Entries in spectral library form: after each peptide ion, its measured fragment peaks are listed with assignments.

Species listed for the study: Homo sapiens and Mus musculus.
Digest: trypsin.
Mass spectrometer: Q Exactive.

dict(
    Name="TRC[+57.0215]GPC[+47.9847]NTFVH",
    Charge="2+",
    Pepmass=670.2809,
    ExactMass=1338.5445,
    peakList=[(102.055,2.4),(110.071,22.1,"immonium H"),(112.087,2.6,"immonium R-17"),(120.080,9.8,"immonium F"),(129.102,13.5),(130.086,3.6),(136.075,4.0),(147.113,5.2),(156.076,100.0,"y1"),(175.119,6.8),(178.052,5.9),(210.024,10.5),(220.926,3.4),(237.134,3.5,"y2-18"),(241.129,28.9,"b2-17"),(255.144,33.2,"y2"),(258.155,23.0,"b2"),(262.150,5.8),(294.181,5.6),(390.191,2.7,"a3"),(400.176,2.4,"b3-18"),(402.212,26.5,"y3"),(418.186,17.1,"b3"),(440.734,2.9),(441.243,3.2),(447.213,3.3,"a4"),(475.207,24.3,"b4"),(485.250,2.6,"y4-18"),(503.260,21.9,"y4"),(509.277,3.2),(572.257,5.5,"b5"),(577.298,46.8),(577.632,40.0),(577.967,17.6),(582.813,5.4),(595.832,3.0),(599.294,2.6,"y5-18"),(600.278,6.7,"y5-17"),(613.810,10.5),(615.302,26.8),(617.302,15.2,"y5"),(620.802,3.2),(621.316,2.6),(629.295,3.4),(629.787,5.9),(641.281,4.9),(656.355,5.8),(661.276,3.6,"parent-18^2"),(661.757,9.6),(734.866,3.7),(735.375,4.2),(768.297,3.1,"y6"),(820.268,10.1,"b7-17"),(827.433,2.6),(837.292,2.8,"b7"),(865.361,4.7),(866.354,2.8),(903.311,3.9),(920.334,3.3,"b8-18"),(921.319,5.2,"b8-17"),(1045.533,3.3),(1065.378,3.9,"y9-17"),(1068.381,4.5,"b9-17"),(1167.451,3.1,"b10-17")]
)
Probability correct: 0.90

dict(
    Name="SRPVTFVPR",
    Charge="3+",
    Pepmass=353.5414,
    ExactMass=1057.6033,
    peakList=[(74.061,38.6,"immonium T"),(84.045,16.2),(84.081,23.7),(86.097,46.6),(101.071,3.4),(102.055,13.7),(110.071,8.5),(112.087,4.5,"immonium R-17"),(115.087,6.1),(116.070,3.3),(120.081,80.3,"immonium F"),(129.102,23.1),(130.086,4.5),(136.075,30.6),(136.589,6.3,"y2^2"),(140.082,4.0),(147.112,7.6),(157.108,3.2,"y1-18"),(158.092,4.8,"y1-17"),(159.091,4.3),(169.133,9.2,"int PV-28"),(175.119,44.2,"y1"),(178.051,4.6),(183.112,3.7),(195.087,4.3),(197.128,6.4,"int PV"),(206.636,31.1),(219.149,10.1),(221.128,6.3),(222.124,3.4),(227.113,16.5,"b2-17"),(230.006,7.1),(244.140,16.2,"b2"),(248.033,27.1),(248.155,5.3),(249.041,40.3),(249.159,7.4),(254.159,4.1,"y2-18"),(255.144,22.4,"y2-17"),(262.151,5.0,"b5-18^2"),(265.026,5.1),(271.156,3.4,"b5^2"),(272.171,100.0,"y2"),(299.039,7.4),(321.690,10.6),(335.209,3.4),(344.544,3.7),(371.240,35.0,"y3"),(412.266,16.4,"a4"),(430.274,7.5),(440.261,39.9,"b4"),(444.294,7.1),(464.258,3.3),(496.258,4.6),(497.276,6.3),(513.311,4.5,"a5"),(518.308,48.5,"y4"),(523.298,21.3,"b5-18"),(541.309,18.8,"b5"),(619.357,7.7,"y5"),(644.347,5.3),(660.380,15.1,"a6"),(670.361,4.4,"b6-18"),(688.377,23.4,"b6")]
)
Probability correct: 0.99